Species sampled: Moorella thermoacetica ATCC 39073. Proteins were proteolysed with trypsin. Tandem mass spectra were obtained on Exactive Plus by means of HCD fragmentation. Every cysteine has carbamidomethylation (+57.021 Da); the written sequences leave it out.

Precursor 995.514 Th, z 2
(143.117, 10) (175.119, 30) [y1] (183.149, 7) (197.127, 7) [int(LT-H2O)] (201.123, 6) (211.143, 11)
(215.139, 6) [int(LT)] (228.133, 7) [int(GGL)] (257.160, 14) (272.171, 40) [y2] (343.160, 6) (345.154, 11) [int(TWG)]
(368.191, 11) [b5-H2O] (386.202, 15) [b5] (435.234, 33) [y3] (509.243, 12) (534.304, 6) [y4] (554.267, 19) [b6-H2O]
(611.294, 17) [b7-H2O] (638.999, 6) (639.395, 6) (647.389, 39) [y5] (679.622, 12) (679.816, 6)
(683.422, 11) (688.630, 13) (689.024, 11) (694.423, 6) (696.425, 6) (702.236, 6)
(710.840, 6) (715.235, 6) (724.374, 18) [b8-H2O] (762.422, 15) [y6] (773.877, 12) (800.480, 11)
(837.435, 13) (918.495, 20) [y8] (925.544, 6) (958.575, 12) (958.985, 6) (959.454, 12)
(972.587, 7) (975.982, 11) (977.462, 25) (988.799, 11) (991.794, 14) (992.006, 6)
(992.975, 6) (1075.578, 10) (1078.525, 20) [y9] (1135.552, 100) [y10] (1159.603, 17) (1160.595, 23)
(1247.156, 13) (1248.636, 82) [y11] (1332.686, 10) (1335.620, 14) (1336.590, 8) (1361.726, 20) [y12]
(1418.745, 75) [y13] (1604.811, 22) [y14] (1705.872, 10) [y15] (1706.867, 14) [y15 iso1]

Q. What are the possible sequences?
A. GGGLTWGILGCGVDIVYPR - firm

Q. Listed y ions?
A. y1, y2, y3, y4, y5, y6, y8, y9, y10, y11, y12, y13, y14 and y15.

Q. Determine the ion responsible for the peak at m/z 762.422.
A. For m/z 762.422, the assignment is y6: the last 6 residues (DIVYPR), charge 1+.